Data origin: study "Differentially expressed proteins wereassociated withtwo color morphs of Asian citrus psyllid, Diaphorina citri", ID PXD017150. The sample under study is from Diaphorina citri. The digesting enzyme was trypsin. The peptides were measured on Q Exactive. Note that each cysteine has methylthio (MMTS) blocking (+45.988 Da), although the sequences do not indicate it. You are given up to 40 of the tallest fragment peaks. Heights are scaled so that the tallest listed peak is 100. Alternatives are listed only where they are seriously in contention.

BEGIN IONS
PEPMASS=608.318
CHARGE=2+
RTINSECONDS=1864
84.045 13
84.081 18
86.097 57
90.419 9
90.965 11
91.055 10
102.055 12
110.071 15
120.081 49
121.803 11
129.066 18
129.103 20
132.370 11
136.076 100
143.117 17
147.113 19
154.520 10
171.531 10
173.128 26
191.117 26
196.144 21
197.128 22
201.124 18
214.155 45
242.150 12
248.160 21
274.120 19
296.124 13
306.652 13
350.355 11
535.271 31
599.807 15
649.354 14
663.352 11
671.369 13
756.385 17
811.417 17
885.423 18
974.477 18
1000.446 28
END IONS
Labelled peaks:
147.113 y1+ +K
248.160 y2+ +T
535.271 y5+ +TGE
811.417 y7+ +YI
974.477 y8+ +Y
242.150 b2+ +QI
129.103 y1-H2O+
663.352 b5-H2O+
214.155 a2+
599.807 prec-NH3++
84.045 E-H2O immonium
84.081 K-NH3 immonium
86.097 L/I immonium
102.055 E immonium
136.076 Y immonium
Top hit: QIYYITGETK [99%]
Mods: none
Share of listed intensity explained: 49%
Bond coverage: 5 of 9
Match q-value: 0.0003